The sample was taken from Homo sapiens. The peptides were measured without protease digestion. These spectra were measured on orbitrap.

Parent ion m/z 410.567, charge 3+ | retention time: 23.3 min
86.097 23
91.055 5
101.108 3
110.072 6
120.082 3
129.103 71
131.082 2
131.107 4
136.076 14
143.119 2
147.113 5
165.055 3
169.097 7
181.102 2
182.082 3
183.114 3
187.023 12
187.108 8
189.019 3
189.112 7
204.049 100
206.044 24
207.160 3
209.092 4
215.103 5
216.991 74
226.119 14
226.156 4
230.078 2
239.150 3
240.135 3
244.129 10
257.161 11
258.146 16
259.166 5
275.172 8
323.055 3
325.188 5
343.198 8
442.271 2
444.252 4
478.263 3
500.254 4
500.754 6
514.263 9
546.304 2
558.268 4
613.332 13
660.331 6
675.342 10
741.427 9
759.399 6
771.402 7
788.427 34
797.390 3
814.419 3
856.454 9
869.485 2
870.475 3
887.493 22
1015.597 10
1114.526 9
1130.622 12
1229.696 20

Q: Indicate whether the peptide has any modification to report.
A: No, none to report.

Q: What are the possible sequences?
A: VDKVLERDQK - firm, 99%

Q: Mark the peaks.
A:
- imm L/I, 86.097
- imm K, 101.108
- y1-H2O, 129.103
- y1, 147.113
- a2, 187.108
- b2, 215.103
- y2-H2O, 257.161
- y2-NH3, 258.146
- y2, 275.172
- b3-H2O, 325.188
- b3, 343.198
- b4, 442.271
- y7²⁺, 444.252
- b8²⁺, 478.263
- int(LERD), 514.263
- y4, 546.304
- y5, 675.342
- y6-NH3, 771.402
- y6, 788.427
- y7-H2O, 869.485
- y7-NH3, 870.475
- y7, 887.493
- y8, 1015.597
- y9, 1130.622
- precursor, 1229.696

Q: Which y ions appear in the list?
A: y1, y2, y4, y5, y6, y7, y8 and y9.